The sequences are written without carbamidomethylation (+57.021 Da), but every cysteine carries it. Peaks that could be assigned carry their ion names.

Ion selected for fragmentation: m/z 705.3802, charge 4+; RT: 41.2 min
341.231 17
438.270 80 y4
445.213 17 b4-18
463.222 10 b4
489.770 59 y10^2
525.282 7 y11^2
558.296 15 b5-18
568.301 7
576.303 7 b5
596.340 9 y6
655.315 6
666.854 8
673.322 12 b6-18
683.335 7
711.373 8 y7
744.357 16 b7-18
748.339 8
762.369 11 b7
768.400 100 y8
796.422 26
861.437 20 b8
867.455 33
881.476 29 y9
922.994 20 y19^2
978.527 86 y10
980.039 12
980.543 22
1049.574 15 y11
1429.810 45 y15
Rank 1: EYGLIDAVIDDGKPGLIAPIGDGTPPPK, 90%
Error: +4.1 ppm | Share of listed intensity explained: 79% | Backbone bonds with an ion: 13 of 27 | Precursor neutral mass: 2817.492 Da | Stretches of unproven order: E1-L4, D6-A7, D10-K13, P14-I17, G23-T24, P25-K28

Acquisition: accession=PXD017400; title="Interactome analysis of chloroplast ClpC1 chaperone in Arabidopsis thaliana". Origin (species): Arabidopsis thaliana. Experimental condition: material: rosette leaf, StrepTactin affinity eluate. Proteolytic enzyme: trypsin. Spectrometer: Q Exactive.